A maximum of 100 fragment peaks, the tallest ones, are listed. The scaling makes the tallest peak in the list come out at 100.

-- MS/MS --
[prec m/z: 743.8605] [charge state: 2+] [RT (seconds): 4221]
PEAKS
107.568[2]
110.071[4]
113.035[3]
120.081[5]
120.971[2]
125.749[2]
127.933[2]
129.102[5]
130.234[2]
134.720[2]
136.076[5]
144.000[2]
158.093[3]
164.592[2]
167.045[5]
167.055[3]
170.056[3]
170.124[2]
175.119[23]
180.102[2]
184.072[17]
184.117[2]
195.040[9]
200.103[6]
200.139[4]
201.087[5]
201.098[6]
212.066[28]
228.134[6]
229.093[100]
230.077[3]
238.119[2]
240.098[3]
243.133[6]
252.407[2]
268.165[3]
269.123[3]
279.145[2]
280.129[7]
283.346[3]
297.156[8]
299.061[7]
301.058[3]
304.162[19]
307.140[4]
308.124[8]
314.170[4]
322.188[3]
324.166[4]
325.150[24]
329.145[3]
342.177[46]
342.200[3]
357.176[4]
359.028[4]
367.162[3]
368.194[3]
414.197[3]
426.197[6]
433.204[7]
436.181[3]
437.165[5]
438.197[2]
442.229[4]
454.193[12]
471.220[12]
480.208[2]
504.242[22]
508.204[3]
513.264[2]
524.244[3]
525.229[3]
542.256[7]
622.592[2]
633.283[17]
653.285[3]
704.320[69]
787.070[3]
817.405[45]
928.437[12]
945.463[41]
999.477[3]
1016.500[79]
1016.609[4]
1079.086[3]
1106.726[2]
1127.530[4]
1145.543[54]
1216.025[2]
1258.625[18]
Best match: NNLEAQIAEAEER (confidence 99%)
Modified residues: none
Molecular formula: C60H99N19O25
Theoretical neutral mass: 1485.7059 Da
Precursor mass error: +0.3 ppm
Intensity explained: 78%
Backbone bonds with an ion: 11 of 12
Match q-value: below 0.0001
Precursor neutral mass: 1485.706 Da
Order taken from the database: none
Fragment ions: 158.093: y1-NH3, 175.119: y1, 200.103: internal AQ, 200.139: internal NL-CO, 201.087: internal EA, 201.098: a2, 212.066: b2-NH3, 228.134: internal NL, 229.093: b2, 243.133: internal LE, 304.162: y2, 314.170: internal LEA, 324.166: b3-H2O, 325.150: b3-NH3, 329.145: internal EAQ, 342.177: b3, 357.176: internal NLE, 433.204: y3, 442.229: internal LEAQ, 454.193: b4-NH3, 471.220: b4, 504.242: y4, 524.244: b5-H2O, 525.229: b5-NH3, 542.256: b5, 633.283: y5, 653.285: b6-NH3, 704.320: y6, 817.405: y7, 928.437: y8-NH3, 945.463: y8, 999.477: y9-NH3, 1016.500: y9, 1127.530: y10-H2O, 1145.543: y10, 1258.625: y11

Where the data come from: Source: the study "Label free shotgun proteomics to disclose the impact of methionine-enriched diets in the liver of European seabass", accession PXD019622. The biological material was derived from Dicentrarchus labrax. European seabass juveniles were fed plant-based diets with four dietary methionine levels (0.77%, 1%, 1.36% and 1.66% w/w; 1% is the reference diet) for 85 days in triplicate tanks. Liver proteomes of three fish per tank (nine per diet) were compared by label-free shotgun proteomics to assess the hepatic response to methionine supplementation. Sample details: material: liver; time: 85 days of feeding. Proteolysis: trypsin. Instrument = Q Exactive.